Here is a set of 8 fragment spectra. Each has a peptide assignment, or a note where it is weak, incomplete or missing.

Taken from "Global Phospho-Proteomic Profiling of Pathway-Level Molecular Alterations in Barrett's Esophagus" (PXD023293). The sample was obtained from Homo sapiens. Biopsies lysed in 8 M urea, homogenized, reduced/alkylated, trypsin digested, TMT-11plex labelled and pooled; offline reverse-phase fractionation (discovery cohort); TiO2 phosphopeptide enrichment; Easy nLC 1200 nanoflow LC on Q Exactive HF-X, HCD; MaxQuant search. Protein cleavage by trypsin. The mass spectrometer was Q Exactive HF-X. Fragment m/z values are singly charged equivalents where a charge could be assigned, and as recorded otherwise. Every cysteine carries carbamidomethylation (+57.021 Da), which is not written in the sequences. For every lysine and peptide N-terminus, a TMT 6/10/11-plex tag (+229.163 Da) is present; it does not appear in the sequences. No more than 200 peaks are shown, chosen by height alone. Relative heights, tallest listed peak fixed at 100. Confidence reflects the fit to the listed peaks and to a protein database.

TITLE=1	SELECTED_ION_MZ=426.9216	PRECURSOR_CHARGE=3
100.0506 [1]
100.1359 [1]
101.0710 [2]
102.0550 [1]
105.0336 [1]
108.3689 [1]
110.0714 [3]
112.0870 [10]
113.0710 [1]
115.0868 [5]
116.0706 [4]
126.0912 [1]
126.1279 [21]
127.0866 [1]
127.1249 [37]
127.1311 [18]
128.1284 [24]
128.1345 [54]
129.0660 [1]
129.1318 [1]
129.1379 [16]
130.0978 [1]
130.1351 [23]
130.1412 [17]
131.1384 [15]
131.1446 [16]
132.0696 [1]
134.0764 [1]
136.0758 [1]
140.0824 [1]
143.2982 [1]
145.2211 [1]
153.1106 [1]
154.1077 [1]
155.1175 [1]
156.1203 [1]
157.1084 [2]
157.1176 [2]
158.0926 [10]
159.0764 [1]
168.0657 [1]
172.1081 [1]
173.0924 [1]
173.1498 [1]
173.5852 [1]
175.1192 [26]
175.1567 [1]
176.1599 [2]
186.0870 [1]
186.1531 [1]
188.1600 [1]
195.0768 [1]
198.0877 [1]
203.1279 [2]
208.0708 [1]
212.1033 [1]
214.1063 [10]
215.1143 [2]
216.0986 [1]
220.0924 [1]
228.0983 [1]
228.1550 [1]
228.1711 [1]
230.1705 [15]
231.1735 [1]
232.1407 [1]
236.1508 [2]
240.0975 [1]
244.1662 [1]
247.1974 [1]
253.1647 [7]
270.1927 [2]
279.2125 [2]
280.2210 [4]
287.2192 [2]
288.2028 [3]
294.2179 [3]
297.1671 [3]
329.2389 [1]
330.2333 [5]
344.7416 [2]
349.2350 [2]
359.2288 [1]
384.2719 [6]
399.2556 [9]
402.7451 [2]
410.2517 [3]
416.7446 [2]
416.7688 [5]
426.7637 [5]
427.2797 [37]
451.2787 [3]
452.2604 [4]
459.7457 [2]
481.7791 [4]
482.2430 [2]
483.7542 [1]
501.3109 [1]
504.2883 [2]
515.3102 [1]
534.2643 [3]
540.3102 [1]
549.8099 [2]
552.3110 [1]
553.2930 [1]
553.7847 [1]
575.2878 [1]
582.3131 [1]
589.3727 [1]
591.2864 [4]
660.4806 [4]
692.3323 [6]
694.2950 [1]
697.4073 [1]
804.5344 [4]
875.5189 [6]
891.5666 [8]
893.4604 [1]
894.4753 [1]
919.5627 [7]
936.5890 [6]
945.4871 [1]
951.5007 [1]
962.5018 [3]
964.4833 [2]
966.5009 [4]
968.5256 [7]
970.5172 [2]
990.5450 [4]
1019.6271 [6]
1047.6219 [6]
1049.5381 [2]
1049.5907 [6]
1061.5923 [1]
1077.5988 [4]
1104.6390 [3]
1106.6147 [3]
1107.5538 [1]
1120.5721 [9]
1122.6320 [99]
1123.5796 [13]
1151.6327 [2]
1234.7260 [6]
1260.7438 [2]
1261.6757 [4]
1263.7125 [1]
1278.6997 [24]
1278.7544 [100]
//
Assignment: KTGSSQGR
Estimated confidence: 0.95
PTMs: only the fixed ones; Explained intensity: 54%; Neutral mass: 1277.743 Da
Explained peaks: 101.07 imm Q, 112.09 imm R-NH3, 126.13 reporter, 127.12 reporter, 127.13 reporter, 128.13 reporter, 128.13 reporter, 129.13 reporter, 129.14 reporter, 130.14 reporter, 130.14 reporter, 131.14 reporter, 131.14 reporter, 157.11 y(1)-H2O, 158.09 y(1)-NH3, 175.12 y(1), 215.11 y(2)-NH3, 230.17 whole tag, 231.17 whole tag iso1, 232.14 y(2), 294.22 b(1) 2+, 344.74 b(2) 2+, 416.77 b(4) 2+, 451.28 b(5)-H2O 2+, 515.31 b(6)-H2O 2+, 534.26 y(5), 591.29 y(6), 660.48 a(2), 692.33 y(7), 891.57 a(5), 919.56 b(5), 1019.63 a(6), 1047.62 b(6), 1104.64 b(7), 1278.75 prec

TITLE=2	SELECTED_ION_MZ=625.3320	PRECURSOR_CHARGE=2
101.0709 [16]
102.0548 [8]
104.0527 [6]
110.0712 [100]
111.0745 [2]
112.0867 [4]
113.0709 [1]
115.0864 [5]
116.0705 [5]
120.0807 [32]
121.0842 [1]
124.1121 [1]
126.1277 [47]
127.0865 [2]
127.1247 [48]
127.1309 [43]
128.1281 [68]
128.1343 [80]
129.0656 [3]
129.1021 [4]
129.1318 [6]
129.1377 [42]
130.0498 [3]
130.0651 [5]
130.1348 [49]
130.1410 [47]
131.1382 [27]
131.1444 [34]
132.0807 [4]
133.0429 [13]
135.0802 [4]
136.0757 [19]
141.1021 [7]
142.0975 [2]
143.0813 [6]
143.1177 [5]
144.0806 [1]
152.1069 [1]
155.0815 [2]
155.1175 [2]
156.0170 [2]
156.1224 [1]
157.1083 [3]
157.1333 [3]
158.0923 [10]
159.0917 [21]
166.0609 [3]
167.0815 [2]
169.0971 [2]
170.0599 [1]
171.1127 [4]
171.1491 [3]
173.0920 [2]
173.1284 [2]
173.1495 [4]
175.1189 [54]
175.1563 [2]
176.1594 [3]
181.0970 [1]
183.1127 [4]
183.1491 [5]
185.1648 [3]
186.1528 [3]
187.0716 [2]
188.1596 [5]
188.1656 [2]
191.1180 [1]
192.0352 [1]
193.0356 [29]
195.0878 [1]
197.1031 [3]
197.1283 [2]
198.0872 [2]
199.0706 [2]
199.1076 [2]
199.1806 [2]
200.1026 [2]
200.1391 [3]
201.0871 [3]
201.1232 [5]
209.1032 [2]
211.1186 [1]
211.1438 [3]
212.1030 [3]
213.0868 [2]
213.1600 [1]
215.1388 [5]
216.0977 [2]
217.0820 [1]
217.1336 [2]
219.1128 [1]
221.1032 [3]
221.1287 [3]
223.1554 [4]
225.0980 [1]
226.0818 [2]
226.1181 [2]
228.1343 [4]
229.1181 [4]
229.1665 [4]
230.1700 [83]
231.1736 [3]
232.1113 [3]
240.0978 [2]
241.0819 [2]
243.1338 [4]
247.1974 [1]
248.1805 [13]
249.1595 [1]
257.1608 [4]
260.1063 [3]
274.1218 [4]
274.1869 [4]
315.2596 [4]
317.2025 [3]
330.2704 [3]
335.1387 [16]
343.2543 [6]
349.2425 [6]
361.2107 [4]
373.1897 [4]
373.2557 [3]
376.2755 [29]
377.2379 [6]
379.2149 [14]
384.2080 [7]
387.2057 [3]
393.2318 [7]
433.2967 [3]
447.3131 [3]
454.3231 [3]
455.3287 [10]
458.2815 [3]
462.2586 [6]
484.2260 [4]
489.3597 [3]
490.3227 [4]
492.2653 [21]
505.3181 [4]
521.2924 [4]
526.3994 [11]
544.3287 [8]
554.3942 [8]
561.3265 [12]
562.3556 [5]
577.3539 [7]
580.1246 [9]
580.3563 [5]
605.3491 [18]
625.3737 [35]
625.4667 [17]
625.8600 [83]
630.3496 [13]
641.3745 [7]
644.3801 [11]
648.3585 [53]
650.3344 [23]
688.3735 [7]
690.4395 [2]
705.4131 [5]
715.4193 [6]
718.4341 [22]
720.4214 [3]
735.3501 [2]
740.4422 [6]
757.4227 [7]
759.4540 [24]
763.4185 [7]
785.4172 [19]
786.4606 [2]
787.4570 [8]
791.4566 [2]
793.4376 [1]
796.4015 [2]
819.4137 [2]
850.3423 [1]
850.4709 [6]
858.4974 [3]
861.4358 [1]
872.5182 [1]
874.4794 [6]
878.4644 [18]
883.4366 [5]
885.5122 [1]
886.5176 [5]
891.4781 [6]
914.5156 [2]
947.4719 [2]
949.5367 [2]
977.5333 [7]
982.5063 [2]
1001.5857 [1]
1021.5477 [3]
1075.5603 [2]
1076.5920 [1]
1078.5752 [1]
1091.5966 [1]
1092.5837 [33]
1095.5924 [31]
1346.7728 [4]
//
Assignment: no confident match
Neutral mass: 1248.649 Da

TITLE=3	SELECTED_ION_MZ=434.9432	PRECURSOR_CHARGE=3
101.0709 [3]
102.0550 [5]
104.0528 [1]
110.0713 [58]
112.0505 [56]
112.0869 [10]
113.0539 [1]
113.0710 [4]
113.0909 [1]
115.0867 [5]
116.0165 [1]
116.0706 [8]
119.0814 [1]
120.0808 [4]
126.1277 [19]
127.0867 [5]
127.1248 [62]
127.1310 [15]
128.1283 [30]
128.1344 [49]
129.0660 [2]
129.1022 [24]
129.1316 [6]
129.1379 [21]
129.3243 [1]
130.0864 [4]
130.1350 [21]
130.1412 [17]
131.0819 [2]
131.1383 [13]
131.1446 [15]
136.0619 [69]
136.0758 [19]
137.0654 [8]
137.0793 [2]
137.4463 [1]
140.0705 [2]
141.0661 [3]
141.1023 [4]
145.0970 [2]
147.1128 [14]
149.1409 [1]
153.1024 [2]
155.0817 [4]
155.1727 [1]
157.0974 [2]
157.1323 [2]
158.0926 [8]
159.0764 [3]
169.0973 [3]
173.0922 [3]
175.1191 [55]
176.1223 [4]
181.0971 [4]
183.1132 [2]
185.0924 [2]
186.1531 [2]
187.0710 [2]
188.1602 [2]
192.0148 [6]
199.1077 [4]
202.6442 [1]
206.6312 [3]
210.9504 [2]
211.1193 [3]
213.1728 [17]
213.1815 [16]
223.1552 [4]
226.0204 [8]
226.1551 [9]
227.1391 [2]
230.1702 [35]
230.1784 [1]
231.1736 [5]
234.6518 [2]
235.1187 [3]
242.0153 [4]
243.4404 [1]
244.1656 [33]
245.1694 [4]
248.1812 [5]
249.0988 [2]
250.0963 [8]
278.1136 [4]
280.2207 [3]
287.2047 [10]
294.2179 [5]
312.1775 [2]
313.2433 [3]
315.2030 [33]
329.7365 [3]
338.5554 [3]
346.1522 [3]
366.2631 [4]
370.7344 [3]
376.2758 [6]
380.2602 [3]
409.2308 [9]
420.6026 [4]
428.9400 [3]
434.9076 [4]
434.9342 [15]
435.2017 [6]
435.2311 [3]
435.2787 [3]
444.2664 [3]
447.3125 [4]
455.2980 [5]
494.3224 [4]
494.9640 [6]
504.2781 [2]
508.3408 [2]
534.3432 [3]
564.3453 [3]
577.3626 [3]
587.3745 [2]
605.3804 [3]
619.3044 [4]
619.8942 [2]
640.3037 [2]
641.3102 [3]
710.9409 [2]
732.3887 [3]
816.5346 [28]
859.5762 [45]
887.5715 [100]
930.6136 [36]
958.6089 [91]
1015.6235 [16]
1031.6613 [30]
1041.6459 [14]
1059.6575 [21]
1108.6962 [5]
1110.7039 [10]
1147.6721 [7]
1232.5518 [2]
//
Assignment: no confident match
Neutral mass: 1301.808 Da

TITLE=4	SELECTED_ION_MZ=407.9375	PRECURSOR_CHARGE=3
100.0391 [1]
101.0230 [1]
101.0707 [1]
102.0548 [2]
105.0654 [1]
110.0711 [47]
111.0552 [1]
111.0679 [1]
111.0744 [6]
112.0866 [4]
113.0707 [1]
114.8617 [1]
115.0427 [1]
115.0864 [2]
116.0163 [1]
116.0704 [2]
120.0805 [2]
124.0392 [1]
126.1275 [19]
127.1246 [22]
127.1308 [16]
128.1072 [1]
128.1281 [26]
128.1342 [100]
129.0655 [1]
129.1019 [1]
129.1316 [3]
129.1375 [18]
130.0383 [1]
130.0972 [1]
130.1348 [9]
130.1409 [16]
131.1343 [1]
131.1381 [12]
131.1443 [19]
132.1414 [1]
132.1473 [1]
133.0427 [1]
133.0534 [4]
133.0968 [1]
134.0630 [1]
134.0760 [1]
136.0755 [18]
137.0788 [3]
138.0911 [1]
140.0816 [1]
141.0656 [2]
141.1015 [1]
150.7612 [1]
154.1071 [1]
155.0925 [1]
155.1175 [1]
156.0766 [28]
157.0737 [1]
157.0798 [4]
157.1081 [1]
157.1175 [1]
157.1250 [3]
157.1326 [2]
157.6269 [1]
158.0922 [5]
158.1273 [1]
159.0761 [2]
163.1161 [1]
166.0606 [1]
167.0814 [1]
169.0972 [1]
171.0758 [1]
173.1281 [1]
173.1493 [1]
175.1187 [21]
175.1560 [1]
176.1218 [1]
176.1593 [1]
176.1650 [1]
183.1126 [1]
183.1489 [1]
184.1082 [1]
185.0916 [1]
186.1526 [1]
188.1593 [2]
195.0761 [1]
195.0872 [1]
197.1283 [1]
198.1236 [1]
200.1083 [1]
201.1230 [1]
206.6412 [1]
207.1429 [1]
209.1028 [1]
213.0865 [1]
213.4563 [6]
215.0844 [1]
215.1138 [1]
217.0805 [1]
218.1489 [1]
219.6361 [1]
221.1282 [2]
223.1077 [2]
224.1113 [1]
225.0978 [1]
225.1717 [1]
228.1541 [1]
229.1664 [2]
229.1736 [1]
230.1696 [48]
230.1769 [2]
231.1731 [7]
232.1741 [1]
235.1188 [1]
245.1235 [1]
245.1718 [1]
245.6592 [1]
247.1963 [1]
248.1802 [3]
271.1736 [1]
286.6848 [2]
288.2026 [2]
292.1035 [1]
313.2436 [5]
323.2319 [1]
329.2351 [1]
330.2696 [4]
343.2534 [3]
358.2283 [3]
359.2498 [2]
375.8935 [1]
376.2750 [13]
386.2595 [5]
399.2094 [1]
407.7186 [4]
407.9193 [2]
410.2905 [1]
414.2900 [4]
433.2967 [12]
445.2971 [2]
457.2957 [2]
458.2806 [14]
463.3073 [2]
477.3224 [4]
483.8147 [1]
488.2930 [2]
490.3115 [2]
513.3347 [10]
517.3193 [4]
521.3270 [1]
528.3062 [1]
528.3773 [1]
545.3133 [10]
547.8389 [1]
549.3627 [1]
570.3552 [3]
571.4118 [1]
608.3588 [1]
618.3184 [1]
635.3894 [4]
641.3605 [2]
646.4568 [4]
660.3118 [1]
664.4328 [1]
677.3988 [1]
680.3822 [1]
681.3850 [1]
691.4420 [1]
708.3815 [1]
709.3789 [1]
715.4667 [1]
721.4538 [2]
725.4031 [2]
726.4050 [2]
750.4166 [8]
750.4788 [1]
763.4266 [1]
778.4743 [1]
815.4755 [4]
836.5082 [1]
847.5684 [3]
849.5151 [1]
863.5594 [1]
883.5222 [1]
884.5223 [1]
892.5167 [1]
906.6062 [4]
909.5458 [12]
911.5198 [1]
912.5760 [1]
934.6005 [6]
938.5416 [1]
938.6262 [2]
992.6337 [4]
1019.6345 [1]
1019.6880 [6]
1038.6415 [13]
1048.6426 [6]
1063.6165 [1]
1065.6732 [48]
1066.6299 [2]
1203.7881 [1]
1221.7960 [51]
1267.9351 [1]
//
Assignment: not identified
Neutral mass: 1220.791 Da

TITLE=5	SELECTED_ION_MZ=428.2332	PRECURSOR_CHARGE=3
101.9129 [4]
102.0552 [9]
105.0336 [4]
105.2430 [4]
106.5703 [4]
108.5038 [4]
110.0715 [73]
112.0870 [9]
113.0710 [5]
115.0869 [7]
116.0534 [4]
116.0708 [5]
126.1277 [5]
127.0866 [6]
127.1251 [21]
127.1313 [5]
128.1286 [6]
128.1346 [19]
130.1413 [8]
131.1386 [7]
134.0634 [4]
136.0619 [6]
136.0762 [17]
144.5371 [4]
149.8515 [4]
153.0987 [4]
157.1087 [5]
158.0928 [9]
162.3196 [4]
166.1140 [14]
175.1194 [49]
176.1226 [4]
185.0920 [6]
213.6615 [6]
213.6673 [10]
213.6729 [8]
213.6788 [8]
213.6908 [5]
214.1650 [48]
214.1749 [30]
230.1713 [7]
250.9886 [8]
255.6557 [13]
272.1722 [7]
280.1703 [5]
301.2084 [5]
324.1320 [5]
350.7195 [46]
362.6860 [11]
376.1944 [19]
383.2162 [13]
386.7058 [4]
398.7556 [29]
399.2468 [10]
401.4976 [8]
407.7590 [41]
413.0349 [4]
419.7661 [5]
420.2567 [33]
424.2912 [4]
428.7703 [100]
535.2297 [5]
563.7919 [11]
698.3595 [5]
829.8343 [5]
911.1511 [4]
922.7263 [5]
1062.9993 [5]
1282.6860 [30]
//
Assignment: not identified
Neutral mass: 1281.678 Da

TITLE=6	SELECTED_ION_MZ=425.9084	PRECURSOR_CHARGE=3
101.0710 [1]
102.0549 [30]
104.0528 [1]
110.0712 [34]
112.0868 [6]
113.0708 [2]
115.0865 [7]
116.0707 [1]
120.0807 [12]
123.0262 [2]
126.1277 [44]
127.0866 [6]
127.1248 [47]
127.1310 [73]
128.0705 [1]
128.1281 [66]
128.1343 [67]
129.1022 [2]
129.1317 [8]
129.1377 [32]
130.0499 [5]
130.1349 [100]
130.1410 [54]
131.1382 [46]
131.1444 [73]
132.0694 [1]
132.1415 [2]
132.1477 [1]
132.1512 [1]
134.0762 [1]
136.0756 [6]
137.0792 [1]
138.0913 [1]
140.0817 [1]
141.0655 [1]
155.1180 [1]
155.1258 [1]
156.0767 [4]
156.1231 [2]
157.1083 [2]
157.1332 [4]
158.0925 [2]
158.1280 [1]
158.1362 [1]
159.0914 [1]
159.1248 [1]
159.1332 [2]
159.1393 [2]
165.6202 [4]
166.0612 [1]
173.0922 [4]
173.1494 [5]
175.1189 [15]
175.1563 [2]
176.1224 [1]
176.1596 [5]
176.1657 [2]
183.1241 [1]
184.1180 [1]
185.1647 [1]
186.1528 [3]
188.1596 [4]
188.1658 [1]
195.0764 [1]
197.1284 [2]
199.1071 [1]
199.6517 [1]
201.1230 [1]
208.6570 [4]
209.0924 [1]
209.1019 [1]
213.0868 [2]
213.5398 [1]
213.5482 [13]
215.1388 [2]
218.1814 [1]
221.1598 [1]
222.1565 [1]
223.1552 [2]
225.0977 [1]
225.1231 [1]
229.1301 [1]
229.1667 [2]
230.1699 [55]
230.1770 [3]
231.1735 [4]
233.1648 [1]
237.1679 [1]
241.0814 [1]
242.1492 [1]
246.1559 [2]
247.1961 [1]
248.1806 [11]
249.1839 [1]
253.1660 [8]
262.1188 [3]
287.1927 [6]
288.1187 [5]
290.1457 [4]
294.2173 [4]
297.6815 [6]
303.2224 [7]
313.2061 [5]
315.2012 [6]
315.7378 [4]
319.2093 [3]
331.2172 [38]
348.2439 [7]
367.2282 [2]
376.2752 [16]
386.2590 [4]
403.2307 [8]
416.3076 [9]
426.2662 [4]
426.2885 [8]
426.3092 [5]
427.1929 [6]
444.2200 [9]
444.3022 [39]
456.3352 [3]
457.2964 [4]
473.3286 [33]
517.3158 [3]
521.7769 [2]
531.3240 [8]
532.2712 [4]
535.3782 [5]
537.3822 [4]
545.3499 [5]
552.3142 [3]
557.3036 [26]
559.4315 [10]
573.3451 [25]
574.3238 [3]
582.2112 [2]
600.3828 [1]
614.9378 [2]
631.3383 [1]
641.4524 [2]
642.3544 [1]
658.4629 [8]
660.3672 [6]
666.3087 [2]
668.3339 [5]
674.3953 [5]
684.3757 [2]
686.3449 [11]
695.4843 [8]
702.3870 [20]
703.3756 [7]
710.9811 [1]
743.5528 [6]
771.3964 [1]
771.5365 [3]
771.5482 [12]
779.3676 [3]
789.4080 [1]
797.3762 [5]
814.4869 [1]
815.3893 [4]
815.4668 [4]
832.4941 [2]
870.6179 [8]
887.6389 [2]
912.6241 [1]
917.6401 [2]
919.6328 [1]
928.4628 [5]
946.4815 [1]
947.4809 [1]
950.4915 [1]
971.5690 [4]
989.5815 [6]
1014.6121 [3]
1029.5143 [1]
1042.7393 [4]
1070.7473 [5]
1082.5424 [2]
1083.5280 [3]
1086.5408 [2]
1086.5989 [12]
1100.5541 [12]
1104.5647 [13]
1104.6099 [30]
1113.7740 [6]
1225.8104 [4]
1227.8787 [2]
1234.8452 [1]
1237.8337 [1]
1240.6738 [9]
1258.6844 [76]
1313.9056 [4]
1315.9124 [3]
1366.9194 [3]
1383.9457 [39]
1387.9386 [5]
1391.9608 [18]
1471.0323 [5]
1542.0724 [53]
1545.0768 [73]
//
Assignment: TLEELQSAR
Estimated confidence: 0.75
Neutral mass: 1274.703 Da
Explained peaks: 101.07 imm Q, 102.05 imm E, 112.09 imm R-NH3, 126.13 reporter, 127.12 reporter, 127.13 reporter, 128.13 reporter, 128.13 reporter, 129.13 reporter, 129.14 reporter, 130.13 reporter, 130.14 reporter, 131.14 reporter, 131.14 reporter, 132.14 reporter iso1, 132.15 reporter iso1, 157.11 y(1)-H2O, 158.09 y(1)-NH3, 175.12 y(1), 176.12 y(1) iso1, 229.13 y(2)-NH3, 230.17 whole tag, 231.17 whole tag iso1, 246.16 y(2), 303.22 a(1), 331.22 b(1), 416.31 a(2), 444.22 y(4)-NH3, 444.30 b(2), 545.35 a(3), 557.30 y(5)-NH3, 573.35 b(3), 674.40 a(4), 684.38 b(4)-H2O, 686.34 y(6)-NH3, 702.39 b(4), 703.38 y(6), 815.39 y(7)-NH3, 815.47 b(5)

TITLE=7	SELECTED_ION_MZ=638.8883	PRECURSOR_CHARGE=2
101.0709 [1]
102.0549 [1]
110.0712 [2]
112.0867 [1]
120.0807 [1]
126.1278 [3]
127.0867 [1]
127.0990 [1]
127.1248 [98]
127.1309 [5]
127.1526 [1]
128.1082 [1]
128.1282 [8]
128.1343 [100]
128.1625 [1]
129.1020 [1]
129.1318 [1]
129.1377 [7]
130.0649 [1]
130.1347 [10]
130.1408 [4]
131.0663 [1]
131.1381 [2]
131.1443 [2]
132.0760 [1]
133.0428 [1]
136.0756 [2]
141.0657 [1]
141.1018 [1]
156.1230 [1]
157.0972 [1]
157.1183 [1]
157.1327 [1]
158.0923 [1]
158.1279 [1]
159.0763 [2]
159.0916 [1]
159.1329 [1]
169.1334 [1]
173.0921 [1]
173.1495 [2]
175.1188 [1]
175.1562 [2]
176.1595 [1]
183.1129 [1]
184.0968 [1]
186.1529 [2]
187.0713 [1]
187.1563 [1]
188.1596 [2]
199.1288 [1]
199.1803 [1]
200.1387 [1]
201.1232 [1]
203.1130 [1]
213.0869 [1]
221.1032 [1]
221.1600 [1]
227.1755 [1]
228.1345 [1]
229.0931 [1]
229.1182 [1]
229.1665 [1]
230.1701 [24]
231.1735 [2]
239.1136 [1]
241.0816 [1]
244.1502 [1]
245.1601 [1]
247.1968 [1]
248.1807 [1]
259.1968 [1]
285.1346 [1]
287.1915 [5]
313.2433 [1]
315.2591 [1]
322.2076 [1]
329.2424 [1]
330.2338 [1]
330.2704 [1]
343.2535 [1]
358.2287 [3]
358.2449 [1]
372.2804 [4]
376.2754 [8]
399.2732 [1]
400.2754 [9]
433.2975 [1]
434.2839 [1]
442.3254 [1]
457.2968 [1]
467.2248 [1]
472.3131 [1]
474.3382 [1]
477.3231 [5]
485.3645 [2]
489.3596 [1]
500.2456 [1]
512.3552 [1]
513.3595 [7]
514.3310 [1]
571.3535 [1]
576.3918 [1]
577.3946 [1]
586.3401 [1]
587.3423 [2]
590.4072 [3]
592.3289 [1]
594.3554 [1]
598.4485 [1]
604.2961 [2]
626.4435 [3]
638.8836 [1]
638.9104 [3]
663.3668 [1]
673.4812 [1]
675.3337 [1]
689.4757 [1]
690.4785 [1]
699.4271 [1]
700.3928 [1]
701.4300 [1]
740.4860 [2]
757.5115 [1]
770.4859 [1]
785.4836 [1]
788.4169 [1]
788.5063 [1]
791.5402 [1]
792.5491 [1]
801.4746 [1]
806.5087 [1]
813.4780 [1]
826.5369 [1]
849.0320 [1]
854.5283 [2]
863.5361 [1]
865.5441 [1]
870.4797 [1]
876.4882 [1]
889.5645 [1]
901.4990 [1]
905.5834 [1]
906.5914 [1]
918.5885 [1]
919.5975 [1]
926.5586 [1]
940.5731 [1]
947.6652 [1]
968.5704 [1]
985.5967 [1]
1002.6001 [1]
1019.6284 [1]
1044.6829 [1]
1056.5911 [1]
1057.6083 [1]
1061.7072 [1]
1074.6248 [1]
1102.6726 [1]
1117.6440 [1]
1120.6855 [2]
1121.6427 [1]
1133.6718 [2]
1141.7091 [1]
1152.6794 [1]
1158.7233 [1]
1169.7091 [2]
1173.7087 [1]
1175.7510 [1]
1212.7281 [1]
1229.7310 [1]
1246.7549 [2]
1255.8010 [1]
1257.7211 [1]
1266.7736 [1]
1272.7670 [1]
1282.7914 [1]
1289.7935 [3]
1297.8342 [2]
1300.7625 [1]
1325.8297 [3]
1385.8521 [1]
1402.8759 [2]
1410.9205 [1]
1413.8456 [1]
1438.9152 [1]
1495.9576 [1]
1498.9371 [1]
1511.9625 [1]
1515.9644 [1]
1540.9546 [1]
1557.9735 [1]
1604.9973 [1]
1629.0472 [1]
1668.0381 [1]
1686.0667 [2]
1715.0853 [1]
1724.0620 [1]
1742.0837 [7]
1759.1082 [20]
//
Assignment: QMDAILK
Estimated confidence: 0.35
Neutral mass: 1275.762 Da
Explained peaks: 101.07 imm Q, 126.13 reporter, 127.12 reporter, 127.13 reporter, 128.13 reporter, 128.13 reporter, 129.13 reporter, 129.14 reporter, 130.13 reporter, 130.14 reporter, 131.14 reporter, 131.14 reporter, 230.17 whole tag, 231.17 whole tag iso1, 330.23 a(1), 358.23 b(1), 376.28 y(1), 489.36 y(2), 604.30 b(3), 638.88 prec 2+, 673.48 y(4), 675.33 b(4), 788.42 b(5), 788.51 y(5), 901.50 b(6)

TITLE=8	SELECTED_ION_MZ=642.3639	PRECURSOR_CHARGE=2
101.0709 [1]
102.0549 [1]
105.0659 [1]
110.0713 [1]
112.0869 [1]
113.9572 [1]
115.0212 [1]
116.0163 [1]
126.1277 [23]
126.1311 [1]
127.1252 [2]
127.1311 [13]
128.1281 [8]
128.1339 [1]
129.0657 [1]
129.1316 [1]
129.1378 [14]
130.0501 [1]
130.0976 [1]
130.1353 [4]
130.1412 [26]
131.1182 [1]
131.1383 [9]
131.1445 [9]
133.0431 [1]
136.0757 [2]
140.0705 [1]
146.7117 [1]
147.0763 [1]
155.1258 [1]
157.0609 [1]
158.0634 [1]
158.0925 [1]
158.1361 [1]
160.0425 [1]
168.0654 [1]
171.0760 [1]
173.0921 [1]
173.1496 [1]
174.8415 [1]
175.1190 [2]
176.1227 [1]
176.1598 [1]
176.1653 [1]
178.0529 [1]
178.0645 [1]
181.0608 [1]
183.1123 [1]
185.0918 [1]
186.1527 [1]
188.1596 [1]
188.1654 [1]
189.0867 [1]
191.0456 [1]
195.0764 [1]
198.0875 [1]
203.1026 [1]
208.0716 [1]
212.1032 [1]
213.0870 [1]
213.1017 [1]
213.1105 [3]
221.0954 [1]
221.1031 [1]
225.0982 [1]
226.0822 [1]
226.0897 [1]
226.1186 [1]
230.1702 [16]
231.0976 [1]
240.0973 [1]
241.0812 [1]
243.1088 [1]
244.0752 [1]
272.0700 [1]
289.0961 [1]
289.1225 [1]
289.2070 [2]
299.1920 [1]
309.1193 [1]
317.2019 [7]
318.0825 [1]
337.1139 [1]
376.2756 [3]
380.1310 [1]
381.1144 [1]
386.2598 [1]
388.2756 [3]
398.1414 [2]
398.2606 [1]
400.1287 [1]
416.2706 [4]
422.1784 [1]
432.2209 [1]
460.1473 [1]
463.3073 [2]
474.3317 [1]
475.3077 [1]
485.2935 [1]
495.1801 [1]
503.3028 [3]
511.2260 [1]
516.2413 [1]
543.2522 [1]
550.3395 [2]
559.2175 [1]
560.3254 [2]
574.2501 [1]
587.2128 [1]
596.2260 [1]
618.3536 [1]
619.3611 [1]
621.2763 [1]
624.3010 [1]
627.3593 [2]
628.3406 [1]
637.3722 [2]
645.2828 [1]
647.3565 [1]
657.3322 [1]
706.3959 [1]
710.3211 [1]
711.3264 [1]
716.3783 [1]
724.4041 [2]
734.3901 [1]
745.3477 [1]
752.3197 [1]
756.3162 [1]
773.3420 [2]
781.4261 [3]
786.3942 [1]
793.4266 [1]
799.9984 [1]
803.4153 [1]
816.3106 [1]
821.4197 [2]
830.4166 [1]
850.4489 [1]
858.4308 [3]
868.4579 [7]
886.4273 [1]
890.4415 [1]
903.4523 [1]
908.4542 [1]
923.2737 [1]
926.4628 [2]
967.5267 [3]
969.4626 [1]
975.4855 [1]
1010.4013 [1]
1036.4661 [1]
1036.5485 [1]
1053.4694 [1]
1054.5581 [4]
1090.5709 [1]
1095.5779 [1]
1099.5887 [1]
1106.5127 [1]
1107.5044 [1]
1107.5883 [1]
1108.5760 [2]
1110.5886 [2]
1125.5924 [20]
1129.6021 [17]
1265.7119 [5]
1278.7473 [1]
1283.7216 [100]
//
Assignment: SQSTTSSK
Estimated confidence: 0.45
Neutral mass: 1282.713 Da
Explained peaks: 101.07 imm Q, 126.13 reporter, 126.13 reporter, 127.13 reporter, 127.13 reporter, 128.13 reporter, 128.13 reporter, 129.13 reporter, 129.14 reporter, 130.14 reporter, 130.14 reporter, 131.14 reporter, 131.14 reporter, 230.17 whole tag, 289.21 a(1), 317.20 b(1), 376.28 y(1), 463.31 y(2), 550.34 y(3), 706.40 a(5), 716.38 b(5)-H2O, 734.39 b(5), 793.43 a(6), 803.42 b(6)-H2O, 821.42 b(6), 890.44 b(7)-H2O, 908.45 b(7), 967.53 y(7), 1283.72 prec